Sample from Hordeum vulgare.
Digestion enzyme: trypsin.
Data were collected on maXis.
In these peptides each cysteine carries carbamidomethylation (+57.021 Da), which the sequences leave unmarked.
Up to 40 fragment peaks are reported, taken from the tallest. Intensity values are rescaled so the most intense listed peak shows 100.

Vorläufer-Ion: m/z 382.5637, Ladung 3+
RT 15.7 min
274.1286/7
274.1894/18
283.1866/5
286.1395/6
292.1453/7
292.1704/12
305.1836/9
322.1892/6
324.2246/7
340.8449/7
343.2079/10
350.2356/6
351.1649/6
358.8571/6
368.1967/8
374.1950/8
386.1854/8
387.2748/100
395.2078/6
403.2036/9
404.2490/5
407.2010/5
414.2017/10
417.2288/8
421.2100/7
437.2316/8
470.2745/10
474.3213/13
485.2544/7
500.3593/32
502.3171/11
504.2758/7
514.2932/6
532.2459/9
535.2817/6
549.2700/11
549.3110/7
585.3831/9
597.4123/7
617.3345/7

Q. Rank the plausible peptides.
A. YKEQPLIVR 99%

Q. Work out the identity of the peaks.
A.
387.2748 → y3
500.3593 → y4
274.1894 → y2
292.1704 → b2
549.2700 → b4
532.2459 → b4-NH3
403.2036 → b3-H2O
597.4123 → y5
421.2100 → b3

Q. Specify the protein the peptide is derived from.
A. ACT domain-containing protein (LOC123399801, A0A8I6YC42), residues 876 to 884; the same sequence is also encoded elsewhere (other genes: 1).